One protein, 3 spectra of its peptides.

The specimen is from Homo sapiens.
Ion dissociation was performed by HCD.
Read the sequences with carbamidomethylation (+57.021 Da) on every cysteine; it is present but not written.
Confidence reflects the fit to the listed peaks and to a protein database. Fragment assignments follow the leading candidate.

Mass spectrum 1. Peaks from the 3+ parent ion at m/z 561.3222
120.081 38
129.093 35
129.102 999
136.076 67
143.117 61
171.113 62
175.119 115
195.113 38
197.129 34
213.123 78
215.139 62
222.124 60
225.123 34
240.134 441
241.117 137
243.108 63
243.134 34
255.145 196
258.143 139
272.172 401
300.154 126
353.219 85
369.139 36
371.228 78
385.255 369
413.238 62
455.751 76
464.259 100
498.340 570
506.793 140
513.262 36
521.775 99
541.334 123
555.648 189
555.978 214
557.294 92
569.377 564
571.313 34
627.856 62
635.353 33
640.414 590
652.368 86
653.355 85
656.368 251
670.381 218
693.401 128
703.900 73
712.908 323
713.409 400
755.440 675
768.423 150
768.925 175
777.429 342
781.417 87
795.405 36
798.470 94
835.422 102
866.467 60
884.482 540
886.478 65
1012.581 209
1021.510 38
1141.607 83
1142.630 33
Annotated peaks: 175.119 y1 +R, 272.172 y2 +P, 385.255 y3 +L, 498.340 y4 +L, 569.377 y5 +A, 640.414 y6 +A, 755.440 y7 +D, 884.482 y8 +E, 1012.581 y9 +K, 506.793 y9++, 1141.607 y10 +E, 571.313 y10++, 627.856 y11++ +L, 656.368 y12++ +G, 712.908 y13++ +L, 777.429 y14++ +E, 258.143 b2 +KE, 371.228 b3 +L, 541.334 b5 +GL, 670.381 b6 +E, 798.470 b7 +K, 464.259 b8++ +E, 521.775 b9++ +D, 557.294 b10++ +A, 255.145 y2-NH3, 866.467 y8-H2O, 703.900 y13-H2O++, 768.423 y14-H2O++, 768.925 y14-NH3++, 240.134 b2-H2O, 241.117 b2-NH3, 353.219 b3-H2O, 652.368 b6-H2O, 653.355 b6-NH3, 455.751 b8-NH3++, 513.262 b9-NH3++, 555.648 p-NH3+++, 143.117 internal LG-CO, 171.113 internal LG, 215.139 internal EL-CO, 225.123 internal EL-H2O, 243.134 internal EL, 300.154 internal ELG, 413.238 internal ELGL, 555.978 p-NH3+++ iso1, 713.409 y13++ iso1
Suggested sequence: KELGLEKEDAALLPR (prob. 99%)

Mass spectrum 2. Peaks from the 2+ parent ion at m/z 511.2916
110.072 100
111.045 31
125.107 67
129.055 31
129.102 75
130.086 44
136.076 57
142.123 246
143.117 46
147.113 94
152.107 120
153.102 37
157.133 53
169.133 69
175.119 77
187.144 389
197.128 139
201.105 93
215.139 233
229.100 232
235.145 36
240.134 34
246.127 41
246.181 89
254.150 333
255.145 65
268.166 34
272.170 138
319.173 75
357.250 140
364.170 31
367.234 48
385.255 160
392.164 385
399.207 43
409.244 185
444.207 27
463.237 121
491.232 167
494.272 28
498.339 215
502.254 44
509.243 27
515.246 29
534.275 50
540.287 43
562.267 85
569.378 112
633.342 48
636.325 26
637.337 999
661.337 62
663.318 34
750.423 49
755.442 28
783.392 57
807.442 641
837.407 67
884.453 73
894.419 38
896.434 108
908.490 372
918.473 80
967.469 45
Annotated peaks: 147.113 y1 +K, 246.181 y2 +V, 409.244 y3 +Y, 540.287 y4 +M, 637.337 y5 +P, 319.173 y5++, 750.423 y6 +L, 807.442 y7 +G, 908.490 y8 +T, 215.139 b2 +LT, 129.102 y1-H2O, 130.086 y1-NH3, 197.128 b2-H2O, 254.150 b3-H2O, 367.234 b4-H2O, 187.144 a2, 201.105 internal PM-CO, 229.100 internal PM, 268.166 internal GLP, 392.164 internal PMY, 399.207 internal GLPM, 491.232 internal PMYV, 136.076 immonium Y
Suggested sequence: LTGLPMYVK (prob. 99%)

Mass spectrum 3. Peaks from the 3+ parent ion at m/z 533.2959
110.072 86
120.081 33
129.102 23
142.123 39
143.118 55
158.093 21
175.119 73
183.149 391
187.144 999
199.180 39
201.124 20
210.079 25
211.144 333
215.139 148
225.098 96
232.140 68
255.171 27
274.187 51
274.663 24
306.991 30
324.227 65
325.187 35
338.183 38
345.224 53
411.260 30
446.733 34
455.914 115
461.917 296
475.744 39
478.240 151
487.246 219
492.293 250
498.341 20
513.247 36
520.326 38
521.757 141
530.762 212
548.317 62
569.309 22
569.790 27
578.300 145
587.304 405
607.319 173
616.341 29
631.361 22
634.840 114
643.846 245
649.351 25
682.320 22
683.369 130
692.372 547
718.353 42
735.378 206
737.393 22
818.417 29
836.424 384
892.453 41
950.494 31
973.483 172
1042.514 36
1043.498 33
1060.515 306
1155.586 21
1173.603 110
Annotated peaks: 175.119 y1 +R, 232.140 y2 +G, 345.224 y3 +L, 492.293 y4 +F, 607.319 y5 +D, 735.378 y6 +Q, 836.424 y7 +T, 973.483 y8 +H, 487.246 y8++, 1060.515 y9 +S, 530.762 y9++, 1173.603 y10 +L, 587.304 y10++, 643.846 y11++ +L, 692.372 y12++ +P, 461.917 y12+++, 215.139 b2 +TL, 158.093 y1-NH3, 718.353 y6-NH3, 818.417 y7-H2O, 478.240 y8-H2O++, 1042.514 y9-H2O, 1043.498 y9-NH3, 521.757 y9-H2O++, 1155.586 y10-H2O, 578.300 y10-H2O++, 634.840 y11-H2O++, 683.369 y12-H2O++, 187.144 a2, 183.149 internal LP-CO, 201.124 internal LS, 211.144 internal LP, 225.098 internal SH, 324.227 internal LPL, 338.183 internal LSH, 411.260 internal PLLS, 548.317 internal PLLSH, 110.072 immonium H, 120.081 immonium F
Suggested sequence: TLPLLSHTQDFLGR (prob. 99%)

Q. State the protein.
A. Killer cell lectin-like receptor subfamily G member 2 (KLRG2, A4D1S0).

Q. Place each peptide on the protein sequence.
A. KELGLEKEDAALLPR (222-236), LTGLPMYVK (251-259), TLPLLSHTQDFLGR (327-340).

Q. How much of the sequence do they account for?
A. Out of 409 residues, 38; that is 9%.